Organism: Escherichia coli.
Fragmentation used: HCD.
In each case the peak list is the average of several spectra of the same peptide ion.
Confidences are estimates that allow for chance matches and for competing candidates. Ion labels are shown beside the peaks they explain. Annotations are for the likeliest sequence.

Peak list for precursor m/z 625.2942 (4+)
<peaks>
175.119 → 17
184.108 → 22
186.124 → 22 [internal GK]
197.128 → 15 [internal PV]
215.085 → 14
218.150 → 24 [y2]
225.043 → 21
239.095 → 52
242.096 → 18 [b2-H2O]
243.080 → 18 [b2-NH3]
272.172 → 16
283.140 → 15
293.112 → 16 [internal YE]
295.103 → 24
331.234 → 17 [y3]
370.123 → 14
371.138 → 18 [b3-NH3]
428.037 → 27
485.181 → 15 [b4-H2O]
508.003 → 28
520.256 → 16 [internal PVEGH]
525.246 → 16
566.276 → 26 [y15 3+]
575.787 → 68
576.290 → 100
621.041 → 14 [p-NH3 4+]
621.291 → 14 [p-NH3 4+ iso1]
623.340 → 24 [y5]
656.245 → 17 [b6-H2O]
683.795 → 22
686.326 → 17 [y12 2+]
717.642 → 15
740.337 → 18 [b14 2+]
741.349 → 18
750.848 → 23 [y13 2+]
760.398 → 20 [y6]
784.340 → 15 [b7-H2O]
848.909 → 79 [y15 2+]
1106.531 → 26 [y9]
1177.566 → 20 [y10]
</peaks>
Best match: QMQDNGKPVEGHASQMHYELAK, probable, 90%
Calculated monoisotopic mass: 2497.1478 Da
Intensity explained: 50%
Order not shown by the fragments: Q1-K7, P8-V9, G11-H12, Q15-M16, Y18-E19, A21-K22